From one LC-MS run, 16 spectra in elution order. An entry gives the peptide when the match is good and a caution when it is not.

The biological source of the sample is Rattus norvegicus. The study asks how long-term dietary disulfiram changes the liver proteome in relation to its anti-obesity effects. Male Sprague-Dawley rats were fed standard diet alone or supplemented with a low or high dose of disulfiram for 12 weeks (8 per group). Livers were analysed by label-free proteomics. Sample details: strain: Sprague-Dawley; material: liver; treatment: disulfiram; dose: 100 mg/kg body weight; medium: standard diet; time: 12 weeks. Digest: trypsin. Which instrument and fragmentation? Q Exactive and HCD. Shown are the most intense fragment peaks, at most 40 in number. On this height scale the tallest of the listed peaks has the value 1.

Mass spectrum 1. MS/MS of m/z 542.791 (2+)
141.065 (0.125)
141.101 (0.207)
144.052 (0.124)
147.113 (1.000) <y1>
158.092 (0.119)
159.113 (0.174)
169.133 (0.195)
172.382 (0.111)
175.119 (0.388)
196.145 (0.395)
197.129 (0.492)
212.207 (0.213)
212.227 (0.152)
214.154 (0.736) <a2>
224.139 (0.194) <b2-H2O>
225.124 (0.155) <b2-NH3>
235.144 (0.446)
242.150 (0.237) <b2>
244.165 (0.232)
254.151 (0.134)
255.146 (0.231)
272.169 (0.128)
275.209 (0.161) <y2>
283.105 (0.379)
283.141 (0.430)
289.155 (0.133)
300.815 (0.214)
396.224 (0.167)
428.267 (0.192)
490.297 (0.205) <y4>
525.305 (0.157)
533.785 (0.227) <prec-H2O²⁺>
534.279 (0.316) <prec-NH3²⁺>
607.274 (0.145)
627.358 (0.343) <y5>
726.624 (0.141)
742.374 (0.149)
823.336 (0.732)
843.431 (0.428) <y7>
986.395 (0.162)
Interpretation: QLTDHTNKK
Conf.: near certain, 99%
Theoretical neutral mass: 1083.5673 Da; Cleavages seen: 5 of 8; Observed mass: 1083.567 Da; Order not fixed by the main ion series: Q1-L2, T3-D4, T6-N7

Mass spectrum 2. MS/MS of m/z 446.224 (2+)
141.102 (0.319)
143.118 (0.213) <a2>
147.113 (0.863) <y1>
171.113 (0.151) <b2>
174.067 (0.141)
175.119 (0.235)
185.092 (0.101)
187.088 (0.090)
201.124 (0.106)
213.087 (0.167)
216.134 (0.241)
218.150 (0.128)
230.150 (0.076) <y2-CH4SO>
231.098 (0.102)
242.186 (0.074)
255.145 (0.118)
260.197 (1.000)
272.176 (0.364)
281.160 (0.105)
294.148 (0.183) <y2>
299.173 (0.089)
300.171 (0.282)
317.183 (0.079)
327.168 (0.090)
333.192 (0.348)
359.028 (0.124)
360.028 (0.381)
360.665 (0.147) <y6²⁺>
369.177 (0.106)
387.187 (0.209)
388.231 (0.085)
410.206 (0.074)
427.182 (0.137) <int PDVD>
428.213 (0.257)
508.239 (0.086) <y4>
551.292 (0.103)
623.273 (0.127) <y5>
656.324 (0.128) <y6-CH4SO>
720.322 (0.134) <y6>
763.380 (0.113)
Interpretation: VAPDVDM[Oxidation]K via the M+1 peak
Conf.: very likely, 90%
Theoretical neutral mass: 889.4215 Da; Cleavages seen: 5 of 7; Observed mass: 890.433 Da (M+1 peak); Order not fixed by the main ion series: V1-A2, V5-D6

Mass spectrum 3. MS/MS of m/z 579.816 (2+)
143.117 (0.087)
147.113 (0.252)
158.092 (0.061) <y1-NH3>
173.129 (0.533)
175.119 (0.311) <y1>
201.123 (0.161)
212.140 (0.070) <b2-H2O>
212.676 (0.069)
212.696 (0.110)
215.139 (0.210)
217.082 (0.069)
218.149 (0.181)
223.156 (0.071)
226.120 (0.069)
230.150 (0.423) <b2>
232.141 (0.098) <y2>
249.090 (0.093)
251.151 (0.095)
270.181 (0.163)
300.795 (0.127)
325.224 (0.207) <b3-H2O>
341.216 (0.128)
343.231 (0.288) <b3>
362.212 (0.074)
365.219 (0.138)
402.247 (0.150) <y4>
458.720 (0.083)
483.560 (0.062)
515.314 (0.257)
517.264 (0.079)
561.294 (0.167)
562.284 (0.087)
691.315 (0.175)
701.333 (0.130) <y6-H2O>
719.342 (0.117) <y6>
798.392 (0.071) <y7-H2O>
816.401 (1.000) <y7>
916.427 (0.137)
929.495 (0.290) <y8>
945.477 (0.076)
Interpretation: TKLPW[Oxidation]DAVGR
Conf.: likely, 70%
Observed mass: 1157.617 Da

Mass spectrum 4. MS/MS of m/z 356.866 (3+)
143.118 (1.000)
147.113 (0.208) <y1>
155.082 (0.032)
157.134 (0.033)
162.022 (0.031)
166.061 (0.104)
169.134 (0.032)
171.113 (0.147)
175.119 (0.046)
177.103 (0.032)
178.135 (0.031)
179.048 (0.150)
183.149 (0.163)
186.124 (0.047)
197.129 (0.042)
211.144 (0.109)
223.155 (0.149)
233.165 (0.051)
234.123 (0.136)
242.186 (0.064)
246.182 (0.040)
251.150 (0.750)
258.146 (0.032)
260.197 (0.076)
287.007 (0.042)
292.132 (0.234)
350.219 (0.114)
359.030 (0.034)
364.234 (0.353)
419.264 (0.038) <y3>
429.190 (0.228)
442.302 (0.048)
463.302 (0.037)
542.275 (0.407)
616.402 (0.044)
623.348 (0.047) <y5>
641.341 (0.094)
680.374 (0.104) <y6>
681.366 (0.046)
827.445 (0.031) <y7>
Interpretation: GAIFGGFK[Carbamidomethyl]SK
Conf.: long shot, 35%
Observed mass: 1067.576 Da

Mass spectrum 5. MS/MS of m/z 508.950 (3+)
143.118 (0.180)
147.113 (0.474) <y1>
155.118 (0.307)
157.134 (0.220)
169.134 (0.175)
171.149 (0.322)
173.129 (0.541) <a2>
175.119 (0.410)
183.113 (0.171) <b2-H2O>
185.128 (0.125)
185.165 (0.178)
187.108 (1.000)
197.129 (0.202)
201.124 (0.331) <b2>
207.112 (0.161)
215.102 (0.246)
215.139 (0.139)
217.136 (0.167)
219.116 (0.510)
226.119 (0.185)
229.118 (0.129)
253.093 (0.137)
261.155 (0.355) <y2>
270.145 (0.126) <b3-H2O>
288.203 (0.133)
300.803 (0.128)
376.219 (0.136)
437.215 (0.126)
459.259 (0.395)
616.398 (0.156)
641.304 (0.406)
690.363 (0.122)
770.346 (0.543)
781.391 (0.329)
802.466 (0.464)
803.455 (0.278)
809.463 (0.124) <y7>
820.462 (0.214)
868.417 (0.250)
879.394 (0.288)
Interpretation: LSSLDVTH[Carbamidomethyl]AALVNK
Conf.: long shot, 35%
Observed mass: 1523.828 Da

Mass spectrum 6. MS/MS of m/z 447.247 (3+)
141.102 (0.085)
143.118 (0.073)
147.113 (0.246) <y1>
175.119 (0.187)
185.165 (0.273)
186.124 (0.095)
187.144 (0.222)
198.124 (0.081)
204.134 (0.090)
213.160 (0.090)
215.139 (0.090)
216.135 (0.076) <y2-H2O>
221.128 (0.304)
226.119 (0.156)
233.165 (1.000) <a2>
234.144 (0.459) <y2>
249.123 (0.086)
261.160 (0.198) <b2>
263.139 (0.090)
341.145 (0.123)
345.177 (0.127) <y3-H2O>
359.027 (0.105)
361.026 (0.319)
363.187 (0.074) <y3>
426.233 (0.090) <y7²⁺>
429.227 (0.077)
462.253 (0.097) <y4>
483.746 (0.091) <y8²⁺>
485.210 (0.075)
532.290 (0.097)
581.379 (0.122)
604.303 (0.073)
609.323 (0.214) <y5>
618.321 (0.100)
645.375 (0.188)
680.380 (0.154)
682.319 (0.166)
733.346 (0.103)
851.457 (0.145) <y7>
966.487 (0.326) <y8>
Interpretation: LFIDGK[Carbamidomethyl]FVESK
Conf.: likely, 75%
Observed mass: 1338.719 Da

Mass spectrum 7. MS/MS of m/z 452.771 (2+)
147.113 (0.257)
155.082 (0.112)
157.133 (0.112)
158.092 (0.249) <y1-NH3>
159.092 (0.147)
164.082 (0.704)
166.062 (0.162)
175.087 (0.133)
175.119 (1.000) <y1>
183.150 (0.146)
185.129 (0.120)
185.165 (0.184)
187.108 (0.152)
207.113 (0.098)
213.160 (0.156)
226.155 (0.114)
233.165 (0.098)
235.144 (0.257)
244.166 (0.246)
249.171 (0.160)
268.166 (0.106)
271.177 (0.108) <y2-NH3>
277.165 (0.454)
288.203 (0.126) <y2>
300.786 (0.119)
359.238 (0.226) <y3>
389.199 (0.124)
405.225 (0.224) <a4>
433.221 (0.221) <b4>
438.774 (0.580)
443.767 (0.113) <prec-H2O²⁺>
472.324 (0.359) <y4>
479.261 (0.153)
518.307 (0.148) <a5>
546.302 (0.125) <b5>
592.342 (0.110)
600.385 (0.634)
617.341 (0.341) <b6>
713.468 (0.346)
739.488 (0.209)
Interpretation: HIQ[Ammonia-loss]ALAIR
Conf.: toss-up, 40%
Observed mass: 903.527 Da

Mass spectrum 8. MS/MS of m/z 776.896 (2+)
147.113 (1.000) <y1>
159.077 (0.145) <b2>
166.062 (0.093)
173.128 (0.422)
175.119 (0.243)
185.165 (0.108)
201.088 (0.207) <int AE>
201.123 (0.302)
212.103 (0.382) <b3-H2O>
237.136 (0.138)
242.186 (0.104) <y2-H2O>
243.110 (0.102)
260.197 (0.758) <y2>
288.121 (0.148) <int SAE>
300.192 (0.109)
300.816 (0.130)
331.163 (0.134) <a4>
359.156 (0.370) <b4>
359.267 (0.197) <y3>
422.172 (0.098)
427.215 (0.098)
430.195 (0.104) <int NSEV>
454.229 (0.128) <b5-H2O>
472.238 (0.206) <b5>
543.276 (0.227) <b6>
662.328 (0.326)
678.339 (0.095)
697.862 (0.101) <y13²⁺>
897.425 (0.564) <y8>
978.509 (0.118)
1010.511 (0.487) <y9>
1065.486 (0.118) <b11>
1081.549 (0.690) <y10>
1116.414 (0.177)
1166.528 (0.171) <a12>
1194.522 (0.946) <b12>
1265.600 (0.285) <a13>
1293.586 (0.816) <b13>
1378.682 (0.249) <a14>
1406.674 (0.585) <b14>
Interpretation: ASAELALGENSEVLK plus a sodium ion in place of a proton (+21.982 Da), site not determined
Conf.: very likely, 90%
Observed mass: 1551.777 Da

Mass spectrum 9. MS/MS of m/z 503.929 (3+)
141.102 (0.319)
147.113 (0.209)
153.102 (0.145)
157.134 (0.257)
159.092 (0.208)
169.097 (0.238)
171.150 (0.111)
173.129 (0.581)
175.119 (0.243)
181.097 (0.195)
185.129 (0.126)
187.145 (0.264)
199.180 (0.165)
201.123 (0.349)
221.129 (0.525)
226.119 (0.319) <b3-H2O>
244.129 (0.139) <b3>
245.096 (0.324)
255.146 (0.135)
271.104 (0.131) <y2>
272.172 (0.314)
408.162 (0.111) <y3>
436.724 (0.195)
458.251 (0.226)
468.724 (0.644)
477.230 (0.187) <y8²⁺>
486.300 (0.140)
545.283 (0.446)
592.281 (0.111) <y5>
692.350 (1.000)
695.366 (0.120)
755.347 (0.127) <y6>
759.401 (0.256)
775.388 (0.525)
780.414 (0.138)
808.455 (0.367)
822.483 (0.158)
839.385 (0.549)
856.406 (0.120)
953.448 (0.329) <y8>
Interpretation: GSVVTIPTYALHHD
Conf.: very likely, 90%
Theoretical neutral mass: 1508.7623 Da; Cleavages seen: 6 of 13; Observed mass: 1508.765 Da; Order not fixed by the main ion series: G1-V3, V4-I6, P7-T8, A10-L11, H13-D14

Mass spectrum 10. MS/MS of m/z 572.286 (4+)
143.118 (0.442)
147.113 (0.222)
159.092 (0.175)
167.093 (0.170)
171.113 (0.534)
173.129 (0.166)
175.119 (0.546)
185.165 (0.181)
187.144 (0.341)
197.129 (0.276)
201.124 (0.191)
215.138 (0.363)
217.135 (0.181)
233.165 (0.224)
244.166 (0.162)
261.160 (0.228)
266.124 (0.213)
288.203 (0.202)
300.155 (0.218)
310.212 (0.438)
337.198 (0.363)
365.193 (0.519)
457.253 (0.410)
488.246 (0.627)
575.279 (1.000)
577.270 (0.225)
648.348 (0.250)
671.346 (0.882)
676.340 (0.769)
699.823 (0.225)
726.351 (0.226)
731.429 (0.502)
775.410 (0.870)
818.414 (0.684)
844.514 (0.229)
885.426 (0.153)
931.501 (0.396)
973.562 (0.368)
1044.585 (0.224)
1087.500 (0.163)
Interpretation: no confident match
Observed mass: 2285.115 Da

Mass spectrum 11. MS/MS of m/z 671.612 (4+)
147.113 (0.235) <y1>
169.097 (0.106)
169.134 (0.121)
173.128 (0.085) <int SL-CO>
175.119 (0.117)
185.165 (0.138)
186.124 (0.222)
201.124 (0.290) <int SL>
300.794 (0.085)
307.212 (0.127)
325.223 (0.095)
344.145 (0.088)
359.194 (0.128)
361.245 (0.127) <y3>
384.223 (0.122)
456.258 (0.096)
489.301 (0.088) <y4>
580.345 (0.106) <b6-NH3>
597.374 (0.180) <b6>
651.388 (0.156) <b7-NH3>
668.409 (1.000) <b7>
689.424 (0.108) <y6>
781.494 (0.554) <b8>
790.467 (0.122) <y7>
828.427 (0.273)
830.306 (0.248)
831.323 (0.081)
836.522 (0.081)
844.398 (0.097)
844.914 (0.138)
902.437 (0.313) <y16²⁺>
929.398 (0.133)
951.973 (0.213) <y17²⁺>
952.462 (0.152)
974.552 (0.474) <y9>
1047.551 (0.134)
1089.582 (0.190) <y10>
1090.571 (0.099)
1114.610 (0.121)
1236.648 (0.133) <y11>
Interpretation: [Carbamidomethyl]-LVKAGAAIVGVNC[Carbamidomethyl]HFDPSTSLQTIK
Conf.: toss-up, 45%
Could also be: LVK[Carbamidomethyl]AGAAIVGVNC[Carbamidomethyl]HFDPSTSLQTIK (long shot, 25%)
Observed mass: 2682.419 Da

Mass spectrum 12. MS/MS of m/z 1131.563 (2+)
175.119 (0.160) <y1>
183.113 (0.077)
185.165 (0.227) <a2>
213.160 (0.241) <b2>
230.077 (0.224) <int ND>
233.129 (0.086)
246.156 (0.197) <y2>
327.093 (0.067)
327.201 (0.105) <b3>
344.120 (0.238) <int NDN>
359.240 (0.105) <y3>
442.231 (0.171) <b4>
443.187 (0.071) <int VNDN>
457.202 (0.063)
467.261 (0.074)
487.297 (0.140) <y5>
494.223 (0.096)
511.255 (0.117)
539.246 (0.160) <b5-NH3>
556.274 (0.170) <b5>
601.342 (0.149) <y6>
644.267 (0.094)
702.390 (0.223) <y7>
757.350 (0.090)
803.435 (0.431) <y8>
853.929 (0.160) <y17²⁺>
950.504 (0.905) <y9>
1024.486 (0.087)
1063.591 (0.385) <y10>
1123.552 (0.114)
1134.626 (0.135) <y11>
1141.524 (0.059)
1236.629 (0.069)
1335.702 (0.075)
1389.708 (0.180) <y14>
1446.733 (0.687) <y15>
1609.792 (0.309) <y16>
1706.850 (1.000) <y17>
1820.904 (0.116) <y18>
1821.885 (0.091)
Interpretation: IVNDNPYGN[Ammonia-loss]GTAIFTTNGAIAR
Conf.: likely, 70%
Observed mass: 2261.111 Da

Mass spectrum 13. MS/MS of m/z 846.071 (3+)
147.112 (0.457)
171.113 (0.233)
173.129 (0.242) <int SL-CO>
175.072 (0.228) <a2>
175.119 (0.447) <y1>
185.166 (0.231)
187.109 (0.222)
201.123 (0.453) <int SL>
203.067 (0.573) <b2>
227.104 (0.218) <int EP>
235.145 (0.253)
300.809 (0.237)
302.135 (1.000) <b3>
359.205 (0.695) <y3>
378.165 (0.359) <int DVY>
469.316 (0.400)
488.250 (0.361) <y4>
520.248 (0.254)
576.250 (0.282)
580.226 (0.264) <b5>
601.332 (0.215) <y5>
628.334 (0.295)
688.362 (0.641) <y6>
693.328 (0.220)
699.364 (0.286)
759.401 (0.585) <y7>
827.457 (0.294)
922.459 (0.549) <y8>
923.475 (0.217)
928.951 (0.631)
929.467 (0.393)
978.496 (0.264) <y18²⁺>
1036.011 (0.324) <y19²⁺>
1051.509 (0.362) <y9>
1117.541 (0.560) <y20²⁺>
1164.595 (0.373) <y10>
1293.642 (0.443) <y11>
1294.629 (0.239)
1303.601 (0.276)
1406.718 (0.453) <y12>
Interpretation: SDVYDVGAGQHLELEYASLEPSR via the M+1 peak
Conf.: near certain, 99%
Theoretical neutral mass: 2534.1925 Da; Cleavages seen: 15 of 22; Observed mass: 2535.191 Da (M+1 peak); Order not fixed by the main ion series: S1-D2, V6-H11, P21-S22

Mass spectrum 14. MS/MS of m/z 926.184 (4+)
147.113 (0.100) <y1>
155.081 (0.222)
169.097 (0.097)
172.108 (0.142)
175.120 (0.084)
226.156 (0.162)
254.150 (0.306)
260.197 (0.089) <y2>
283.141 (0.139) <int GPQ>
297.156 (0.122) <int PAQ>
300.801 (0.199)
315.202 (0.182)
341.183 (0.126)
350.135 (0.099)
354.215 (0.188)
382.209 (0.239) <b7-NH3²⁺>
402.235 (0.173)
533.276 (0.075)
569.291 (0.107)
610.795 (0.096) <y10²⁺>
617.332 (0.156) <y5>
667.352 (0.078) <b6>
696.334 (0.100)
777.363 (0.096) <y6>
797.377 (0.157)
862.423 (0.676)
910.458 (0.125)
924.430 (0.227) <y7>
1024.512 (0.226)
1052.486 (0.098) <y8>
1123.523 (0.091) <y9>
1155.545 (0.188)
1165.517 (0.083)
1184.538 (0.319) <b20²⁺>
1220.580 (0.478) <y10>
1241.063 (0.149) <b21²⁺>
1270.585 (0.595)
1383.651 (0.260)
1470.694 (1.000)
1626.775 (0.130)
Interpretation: RVEGPQLENLEEEDREEGEELPAQFC[Carbamidomethyl]PMELK via the M+1 peak
Conf.: very likely, 85%
Theoretical neutral mass: 3699.7033 Da; Cleavages seen: 10 of 30; Observed mass: 3700.707 Da (M+1 peak); Order not fixed by the main ion series: R1-Q6, L7-E20, P27-E29

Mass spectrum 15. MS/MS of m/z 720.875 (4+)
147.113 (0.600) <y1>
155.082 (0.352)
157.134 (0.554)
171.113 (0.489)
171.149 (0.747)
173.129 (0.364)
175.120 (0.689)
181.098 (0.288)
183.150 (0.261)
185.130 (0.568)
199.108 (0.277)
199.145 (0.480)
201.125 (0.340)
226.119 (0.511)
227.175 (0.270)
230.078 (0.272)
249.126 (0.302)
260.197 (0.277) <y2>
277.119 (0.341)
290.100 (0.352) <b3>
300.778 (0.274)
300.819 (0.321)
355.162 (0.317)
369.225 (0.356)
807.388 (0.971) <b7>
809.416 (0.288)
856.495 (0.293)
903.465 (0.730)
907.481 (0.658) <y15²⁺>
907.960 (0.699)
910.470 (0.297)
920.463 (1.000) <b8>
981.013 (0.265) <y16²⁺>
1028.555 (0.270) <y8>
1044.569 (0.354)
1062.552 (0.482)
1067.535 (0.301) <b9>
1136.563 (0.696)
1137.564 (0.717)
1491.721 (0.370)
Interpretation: SSDLKFEIFPTSISK[Carbamidomethyl]DELQNHFIK
Conf.: long shot, 30%
Observed mass: 2879.471 Da

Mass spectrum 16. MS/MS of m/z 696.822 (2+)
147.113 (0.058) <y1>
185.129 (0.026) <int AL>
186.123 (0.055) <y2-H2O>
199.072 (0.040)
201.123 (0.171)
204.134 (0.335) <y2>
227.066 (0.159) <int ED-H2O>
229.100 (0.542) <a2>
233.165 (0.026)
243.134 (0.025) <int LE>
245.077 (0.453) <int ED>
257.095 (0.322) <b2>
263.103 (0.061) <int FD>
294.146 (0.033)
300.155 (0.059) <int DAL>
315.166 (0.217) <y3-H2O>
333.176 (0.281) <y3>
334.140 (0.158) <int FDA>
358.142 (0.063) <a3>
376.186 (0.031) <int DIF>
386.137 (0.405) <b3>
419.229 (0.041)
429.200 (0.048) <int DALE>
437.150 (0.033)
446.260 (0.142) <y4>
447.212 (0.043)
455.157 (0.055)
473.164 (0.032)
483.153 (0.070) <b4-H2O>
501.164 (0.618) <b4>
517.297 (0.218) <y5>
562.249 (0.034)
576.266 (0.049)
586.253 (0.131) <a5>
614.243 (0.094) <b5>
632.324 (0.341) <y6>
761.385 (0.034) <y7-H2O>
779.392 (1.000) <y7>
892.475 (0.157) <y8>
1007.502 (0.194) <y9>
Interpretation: C[Pyro-carbamidomethyl]LEDIFDALEGK
Conf.: likely, 75%
Observed mass: 1391.629 Da